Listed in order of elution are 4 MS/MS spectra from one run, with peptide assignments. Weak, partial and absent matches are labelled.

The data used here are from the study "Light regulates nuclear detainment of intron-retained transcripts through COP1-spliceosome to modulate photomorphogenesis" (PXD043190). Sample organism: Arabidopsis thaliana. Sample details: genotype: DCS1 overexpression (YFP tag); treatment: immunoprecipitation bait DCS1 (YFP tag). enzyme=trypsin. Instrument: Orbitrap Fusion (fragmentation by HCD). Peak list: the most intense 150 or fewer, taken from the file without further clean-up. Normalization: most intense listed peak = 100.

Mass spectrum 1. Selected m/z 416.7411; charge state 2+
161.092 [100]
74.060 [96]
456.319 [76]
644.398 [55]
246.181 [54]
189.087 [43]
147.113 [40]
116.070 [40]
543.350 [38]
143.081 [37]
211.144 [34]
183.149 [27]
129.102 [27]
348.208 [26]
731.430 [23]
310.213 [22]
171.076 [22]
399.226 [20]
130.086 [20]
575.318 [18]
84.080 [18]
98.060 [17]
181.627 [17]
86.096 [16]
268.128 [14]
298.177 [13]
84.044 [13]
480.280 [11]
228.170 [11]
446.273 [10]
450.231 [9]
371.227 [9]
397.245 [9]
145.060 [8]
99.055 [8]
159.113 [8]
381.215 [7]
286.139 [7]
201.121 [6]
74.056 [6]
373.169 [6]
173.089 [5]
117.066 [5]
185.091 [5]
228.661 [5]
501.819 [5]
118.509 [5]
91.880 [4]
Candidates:
#1 TSTSPIVK	0.95
Mass error: -3.0 ppm; Matched intensity: 74%
Annotation:
- y1, 147.113
- y2, 246.181
- y4, 456.319
- y4(2+), 228.661
- y5, 543.350
- y6, 644.398
- y7, 731.430
- b2, 189.087
- y1-H2O, 129.102
- y1-NH3, 130.086
- y2-H2O, 228.170
- b2-H2O, 171.076
- a1, 74.060
- a2, 161.092
- int. PI-CO, 183.149
- int. SP, 185.091
- int. PI, 211.144
- int. TSP-H2O, 268.128
- int. TSP, 286.139
- int. SPI, 298.177
- int. PIV, 310.213
- int. STSP, 373.169
- int. SPIV, 397.245
- int. TSPI, 399.226
- immonium K-NH3, 84.080
- immonium L/I, 86.096

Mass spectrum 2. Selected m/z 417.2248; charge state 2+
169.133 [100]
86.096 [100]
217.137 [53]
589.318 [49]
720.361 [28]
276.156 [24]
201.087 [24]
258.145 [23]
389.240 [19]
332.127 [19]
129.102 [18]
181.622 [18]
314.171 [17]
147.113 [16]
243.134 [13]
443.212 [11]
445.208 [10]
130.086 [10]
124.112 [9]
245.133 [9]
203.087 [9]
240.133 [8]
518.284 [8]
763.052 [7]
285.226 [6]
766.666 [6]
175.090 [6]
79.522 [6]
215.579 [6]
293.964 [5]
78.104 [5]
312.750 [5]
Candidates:
#1 LMAELEK	0.25
#2 IMAEIEK	0.25
#3 IMAELEK	0.25
#4 LMAEIEK	0.25
I/L variants: identical fragment masses.
Annotation under the best match:
- y1, 147.113
- y2, 276.156
- y3, 389.240
- y4, 518.284
- y5, 589.318
- y6, 720.361
- b2, 245.133
- b4, 445.208
- y1-H2O, 129.102
- y1-NH3, 130.086
- y2-H2O, 258.145
- a2, 217.137
- int. MA-CO, 175.090
- int. AE, 201.087
- int. MA, 203.087
- int. EL, 243.134
- int. AEL, 314.171
- int. MAE, 332.127
- int. AELE, 443.212
- immonium L/I, 86.096

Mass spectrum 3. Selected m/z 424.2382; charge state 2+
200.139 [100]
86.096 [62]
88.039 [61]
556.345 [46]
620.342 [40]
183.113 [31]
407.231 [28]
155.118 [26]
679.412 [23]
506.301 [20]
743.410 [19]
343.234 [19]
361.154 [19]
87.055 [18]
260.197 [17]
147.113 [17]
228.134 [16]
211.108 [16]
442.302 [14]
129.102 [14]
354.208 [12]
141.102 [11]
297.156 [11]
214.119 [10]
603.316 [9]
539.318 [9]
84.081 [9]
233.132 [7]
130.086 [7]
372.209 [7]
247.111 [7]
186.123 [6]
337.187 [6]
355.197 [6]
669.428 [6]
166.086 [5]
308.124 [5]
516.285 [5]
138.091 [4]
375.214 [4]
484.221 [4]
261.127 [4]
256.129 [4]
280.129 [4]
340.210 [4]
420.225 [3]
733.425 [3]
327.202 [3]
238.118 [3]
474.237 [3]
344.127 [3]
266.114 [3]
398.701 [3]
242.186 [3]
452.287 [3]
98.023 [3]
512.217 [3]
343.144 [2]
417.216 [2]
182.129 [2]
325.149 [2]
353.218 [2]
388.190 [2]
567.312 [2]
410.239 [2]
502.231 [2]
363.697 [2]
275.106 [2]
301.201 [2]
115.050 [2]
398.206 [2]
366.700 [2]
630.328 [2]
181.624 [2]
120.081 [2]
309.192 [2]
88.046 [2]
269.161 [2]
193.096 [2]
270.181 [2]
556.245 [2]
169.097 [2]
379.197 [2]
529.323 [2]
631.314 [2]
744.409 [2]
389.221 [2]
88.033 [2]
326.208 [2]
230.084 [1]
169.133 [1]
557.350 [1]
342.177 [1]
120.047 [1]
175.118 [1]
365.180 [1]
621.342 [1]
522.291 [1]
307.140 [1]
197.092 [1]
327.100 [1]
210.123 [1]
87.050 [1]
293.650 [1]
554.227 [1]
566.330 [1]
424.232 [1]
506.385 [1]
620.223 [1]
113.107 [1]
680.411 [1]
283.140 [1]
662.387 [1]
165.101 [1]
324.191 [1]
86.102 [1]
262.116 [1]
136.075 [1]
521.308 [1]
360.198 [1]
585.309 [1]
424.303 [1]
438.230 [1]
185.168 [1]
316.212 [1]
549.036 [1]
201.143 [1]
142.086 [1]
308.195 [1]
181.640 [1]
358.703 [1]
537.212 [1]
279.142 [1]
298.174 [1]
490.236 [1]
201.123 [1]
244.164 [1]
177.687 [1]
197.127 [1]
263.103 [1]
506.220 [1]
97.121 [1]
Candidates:
#1 NLNVM[Oxidation]LK	0.95
Mass error: -1.7 ppm; Matched intensity: 58%
Annotation:
- y1, 147.113
- y2, 260.197
- y3, 407.231
- y4, 506.301
- y5, 620.342
- y6, 733.425
- b2, 228.134
- b3, 342.177
- y1-H2O, 129.102
- y1-NH3, 130.086
- y2-H2O, 242.186
- y3-CH4SO, 343.234
- y3-H2O, 389.221
- y4-CH4SO, 442.302
- y5-CH4SO, 556.345
- y5-NH3, 603.316
- y6-CH4SO, 669.428
- y6-NH3(2+), 358.703
- b2-H2O, 210.123
- b2-NH3, 211.108
- b3-NH3, 325.149
- a1, 87.055
- a2, 200.139
- int. NV-CO, 186.123
- int. NV, 214.119
- int. M[Oxidation]L-CO, 233.132
- int. VM[Oxidation], 247.111
- int. M[Oxidation]L, 261.127
- int. LNV, 327.202
- int. NVM[Oxidation], 361.154
- int. LNVM[Oxidation], 474.237
- immonium K-NH3, 84.081
- immonium L/I, 86.096
- a2 13C, 201.143
- y5-CH4SO 13C, 557.350
- y5 13C, 621.342

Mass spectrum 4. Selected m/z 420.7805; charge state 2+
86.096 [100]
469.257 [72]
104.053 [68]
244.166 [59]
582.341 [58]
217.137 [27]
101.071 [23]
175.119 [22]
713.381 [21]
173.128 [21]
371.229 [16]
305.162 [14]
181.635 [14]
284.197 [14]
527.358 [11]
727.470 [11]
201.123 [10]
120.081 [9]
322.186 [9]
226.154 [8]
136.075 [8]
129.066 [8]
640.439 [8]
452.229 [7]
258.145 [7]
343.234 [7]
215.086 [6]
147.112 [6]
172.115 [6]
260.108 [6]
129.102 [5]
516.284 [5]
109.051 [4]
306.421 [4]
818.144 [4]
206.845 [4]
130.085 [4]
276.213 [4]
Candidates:
#1 LSLGIIPK	0.90
Mass error: -1.9 ppm; Matched intensity: 42%
Annotation:
- y1, 147.112
- y2, 244.166
- y5, 527.358
- y6, 640.439
- y7, 727.470
- b2, 201.123
- b4, 371.229
- y1-H2O, 129.102
- y1-NH3, 130.085
- y2-H2O, 226.154
- a2, 173.128
- a4, 343.234
- int. SLG, 258.145
- int. LGI, 284.197
- immonium L/I, 86.096